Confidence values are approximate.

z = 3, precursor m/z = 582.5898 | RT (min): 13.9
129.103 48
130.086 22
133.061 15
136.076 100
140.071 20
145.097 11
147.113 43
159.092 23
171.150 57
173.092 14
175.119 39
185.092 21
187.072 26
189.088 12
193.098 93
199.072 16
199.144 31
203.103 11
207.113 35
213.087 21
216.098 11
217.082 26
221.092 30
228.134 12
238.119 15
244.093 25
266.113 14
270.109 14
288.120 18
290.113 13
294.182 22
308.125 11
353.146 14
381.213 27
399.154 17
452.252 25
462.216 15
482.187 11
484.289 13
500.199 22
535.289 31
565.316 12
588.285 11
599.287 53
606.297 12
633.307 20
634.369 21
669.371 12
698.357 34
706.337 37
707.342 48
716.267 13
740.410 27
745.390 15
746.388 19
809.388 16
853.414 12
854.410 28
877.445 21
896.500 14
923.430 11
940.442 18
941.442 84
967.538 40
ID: ETADTDTADQVM[+15.9949]ASFK
Confidence: strong
Competing matches: none found
Formula: C71H112N18O31S; Theoretical neutral mass: 1744.7462 Da; Error: +0.8 ppm; Matched intensity: 34%; Backbone bonds with an ion: 7 of 15; Species: Homo sapiens; Order not shown by the fragments: E1-A8, D9-Q10
Peak assignments: 941.442 -> y8, 599.287 -> y5, 129.103 -> y1-H2O, 147.113 -> y1, 698.357 -> y6, 535.289 -> y5-CH4SO, 381.213 -> y3, 452.252 -> y4, 130.086 -> y1-NH3, 500.199 -> b5-H2O, 294.182 -> y2, 877.445 -> y8-CH4SO, 213.087 -> b2-H2O, 288.120 -> int. TAD, 399.154 -> b4-H2O, 809.388 -> y7-NH3, 462.216 -> y8-H2O^2+, 270.109 -> int. TAD-H2O, 923.430 -> y8-H2O, 203.103 -> a2

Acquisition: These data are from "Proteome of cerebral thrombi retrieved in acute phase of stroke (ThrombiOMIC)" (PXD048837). The sample analysed here came from Homo sapiens. The sample: material: cerebral thrombus; clinical group: acute ischemic stroke with large vessel occlusion; treatment: mechanical thrombectomy; extract: gel portion 130-40 kDa, in-gel tryptic digest. The digest was prepared with trypsin. Fragment spectra were generated by HCD and measured on Q Exactive.